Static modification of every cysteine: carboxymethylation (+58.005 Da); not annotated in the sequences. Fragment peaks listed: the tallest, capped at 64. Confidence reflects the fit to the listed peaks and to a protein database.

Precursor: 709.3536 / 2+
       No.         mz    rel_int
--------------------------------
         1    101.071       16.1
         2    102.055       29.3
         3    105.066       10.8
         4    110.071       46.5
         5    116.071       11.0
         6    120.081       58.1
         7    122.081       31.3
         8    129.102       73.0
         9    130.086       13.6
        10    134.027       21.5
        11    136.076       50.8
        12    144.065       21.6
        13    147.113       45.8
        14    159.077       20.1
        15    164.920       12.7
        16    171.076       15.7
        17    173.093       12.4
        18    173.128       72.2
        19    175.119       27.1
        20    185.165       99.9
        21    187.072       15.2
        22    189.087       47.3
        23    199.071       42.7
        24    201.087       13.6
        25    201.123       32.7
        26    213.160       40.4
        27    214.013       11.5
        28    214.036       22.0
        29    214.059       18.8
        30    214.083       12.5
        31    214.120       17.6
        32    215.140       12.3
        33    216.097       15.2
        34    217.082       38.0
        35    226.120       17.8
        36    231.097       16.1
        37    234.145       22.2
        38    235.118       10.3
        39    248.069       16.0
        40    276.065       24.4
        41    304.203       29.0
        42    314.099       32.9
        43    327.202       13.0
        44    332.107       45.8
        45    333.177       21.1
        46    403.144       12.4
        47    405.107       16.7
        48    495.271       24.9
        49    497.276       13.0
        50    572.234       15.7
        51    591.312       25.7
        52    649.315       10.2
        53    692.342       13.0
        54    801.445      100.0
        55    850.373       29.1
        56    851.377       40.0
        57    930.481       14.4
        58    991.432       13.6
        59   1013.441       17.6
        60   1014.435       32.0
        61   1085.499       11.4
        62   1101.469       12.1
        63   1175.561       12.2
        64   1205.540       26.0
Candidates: {"LVNCEPIGTQASK": "99%"}
PTMs: only the fixed ones; Theoretical neutral mass: 1416.6919 Da; Error: +0.5 ppm; Share of listed intensity explained: 31%; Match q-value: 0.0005; Species: Callithrix jacchus; Measured neutral mass: 1416.693 Da; Order not shown by the fragments: L1-V2, P6-I7, G8-A11
Fragment annotation: {"imm Q": 101.071, "imm E": 102.055, "y1-H2O": 129.102, "y1-NH3": 130.086, "y1": 147.113, "a2": 185.165, "b2": 213.160, "y2": 234.145, "b3": 327.202, "NCE internal": 405.107, "y6": 591.312, "y8": 801.445, "y9": 930.481, "y11": 1205.540}

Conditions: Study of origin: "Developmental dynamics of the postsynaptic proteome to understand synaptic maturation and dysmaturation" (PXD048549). The study's record names Callithrix jacchus and Mus musculus. The study tracks how the protein composition of the postsynaptic density changes during brain development in mice (2 to 12 weeks) and common marmosets (0 to 24 months) using label-free proteomics of purified postsynaptic density fractions. This dataset holds a single marmoset brain run, so it supports no within-dataset comparison. Conditions of this sample: health: normal; time: adult; extract: postsynaptic density fraction. Enzymatic digestion was performed using trypsin. Instrument used: Q Exactive HF-X. Fragmentation used: HCD.